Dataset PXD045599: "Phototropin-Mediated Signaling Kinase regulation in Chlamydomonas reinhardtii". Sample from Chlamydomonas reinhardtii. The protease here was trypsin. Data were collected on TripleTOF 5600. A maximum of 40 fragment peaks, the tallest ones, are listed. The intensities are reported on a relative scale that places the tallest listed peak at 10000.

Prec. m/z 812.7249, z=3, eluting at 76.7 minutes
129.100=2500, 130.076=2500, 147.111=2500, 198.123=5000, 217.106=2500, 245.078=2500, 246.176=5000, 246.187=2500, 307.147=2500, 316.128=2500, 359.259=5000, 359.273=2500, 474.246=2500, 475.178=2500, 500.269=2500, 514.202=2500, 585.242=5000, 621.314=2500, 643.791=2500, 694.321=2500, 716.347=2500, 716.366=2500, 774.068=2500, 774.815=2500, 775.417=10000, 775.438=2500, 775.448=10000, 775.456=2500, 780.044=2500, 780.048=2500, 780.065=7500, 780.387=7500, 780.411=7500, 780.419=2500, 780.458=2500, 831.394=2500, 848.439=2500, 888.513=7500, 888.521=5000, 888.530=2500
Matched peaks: 147.111 y1 +K; 359.259 y3 +LV; 775.417 y7; 888.513 y8 +I; 774.815 b13^2; 198.123 b2-98; 716.366 b6-98; 831.394 b7-98; 780.048 precursor-98^3
Proposed peptide: KS(ph)FEELDKDGDGFITAEDLVK - 90%
Mods: phosphorylation on S2; Calculated mass: 2435.1145 Da; Error: +15.7 ppm; Intensity explained: 27%; Precursor neutral mass: 2435.153 Da; Order not shown by the fragments: K1-F13, T15-D18, L19-V20